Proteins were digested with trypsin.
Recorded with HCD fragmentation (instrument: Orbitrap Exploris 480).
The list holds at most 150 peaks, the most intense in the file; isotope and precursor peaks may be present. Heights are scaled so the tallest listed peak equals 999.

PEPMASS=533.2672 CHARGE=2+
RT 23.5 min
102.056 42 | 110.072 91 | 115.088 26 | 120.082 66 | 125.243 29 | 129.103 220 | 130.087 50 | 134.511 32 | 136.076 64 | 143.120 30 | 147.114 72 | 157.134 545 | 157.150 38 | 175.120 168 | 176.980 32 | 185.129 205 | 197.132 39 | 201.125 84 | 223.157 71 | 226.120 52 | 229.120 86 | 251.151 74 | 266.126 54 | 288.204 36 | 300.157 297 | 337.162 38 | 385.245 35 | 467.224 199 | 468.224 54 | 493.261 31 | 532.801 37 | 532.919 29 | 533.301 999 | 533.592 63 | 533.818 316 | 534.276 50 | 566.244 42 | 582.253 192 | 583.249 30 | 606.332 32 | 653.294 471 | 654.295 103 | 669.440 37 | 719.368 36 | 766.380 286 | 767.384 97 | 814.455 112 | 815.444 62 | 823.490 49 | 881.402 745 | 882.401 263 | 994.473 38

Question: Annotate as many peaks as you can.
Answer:
102.056,E immonium
136.076,Y immonium
157.134,a2
175.120,y1
185.129,b2
201.125,LD-CO internal
229.120,LD internal
300.157,b3
467.224,y3
468.224,y3 13C
582.253,y4
653.294,y5
654.295,y5 13C
766.380,y6
767.384,y6 13C
881.402,y7
882.401,y7 13C

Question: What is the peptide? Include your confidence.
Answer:
  ALDLADYER (confident)

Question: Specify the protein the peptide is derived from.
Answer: Aldehyde oxidase and xanthine dehydrogenase, a/b hammerhead domain protein (DEACI_1361, A0A8S0VWM6), residues 407 to 415.

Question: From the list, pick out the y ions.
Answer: y1, y3, y4, y5, y6 and y7.

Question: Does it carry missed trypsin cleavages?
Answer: No.

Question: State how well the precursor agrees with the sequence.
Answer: Calculation gives m/z 533.2642, hence an error of +5.6 ppm.